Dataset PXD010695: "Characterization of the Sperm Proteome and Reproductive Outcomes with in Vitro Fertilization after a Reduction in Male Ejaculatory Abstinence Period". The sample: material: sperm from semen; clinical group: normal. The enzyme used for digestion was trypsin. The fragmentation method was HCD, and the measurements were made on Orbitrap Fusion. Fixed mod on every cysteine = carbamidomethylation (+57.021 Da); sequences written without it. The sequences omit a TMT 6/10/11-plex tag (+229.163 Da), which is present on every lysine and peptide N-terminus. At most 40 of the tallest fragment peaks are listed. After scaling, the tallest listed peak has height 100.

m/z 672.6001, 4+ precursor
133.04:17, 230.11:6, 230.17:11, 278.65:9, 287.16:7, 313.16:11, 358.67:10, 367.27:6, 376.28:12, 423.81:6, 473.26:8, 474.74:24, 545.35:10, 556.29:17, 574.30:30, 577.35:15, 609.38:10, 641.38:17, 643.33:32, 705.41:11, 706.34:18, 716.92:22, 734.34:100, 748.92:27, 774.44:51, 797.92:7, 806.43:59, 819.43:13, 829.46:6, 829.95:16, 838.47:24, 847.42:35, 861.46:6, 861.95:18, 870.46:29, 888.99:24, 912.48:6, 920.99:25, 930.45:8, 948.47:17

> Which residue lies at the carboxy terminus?
Lysine [K].

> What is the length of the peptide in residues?
Residues: 17.

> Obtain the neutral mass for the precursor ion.
Result 2686.371 Da; calc: (m/z − 1.00728) × 4.

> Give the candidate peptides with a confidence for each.
GEGTCITQN[Deamidated]SQQCM[Oxidation]LKK
Reliability: strong, 95%

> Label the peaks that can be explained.
b5 734.34
y9++ 806.43
y9-CH4SO++ 774.44
b6 847.42
b4 574.30
y10++ 870.46
y8++ 748.92
y11++ 920.99
y10-CH4SO++ 838.47
y11-CH4SO++ 888.99
y8-CH4SO++ 716.92
a5 706.34
y10-NH3++ 861.95
immonium C(cam) 133.04
b4-H2O 556.29
y6++ 641.38
b7 948.47
y5++ 577.35
a6 819.43
y1 376.28
y7++ 705.41
cleaved tag 230.17
y5-CH4SO++ 545.35
y6-CH4SO++ 609.38
b3 473.26
y9-NH3++ 797.92
internal-TQ 230.11
y2++ 367.27
y10-H2O++ 861.46
y11-NH3++ 912.48
y3++ 423.81

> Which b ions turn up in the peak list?
b3, b4, b5, b6 and b7.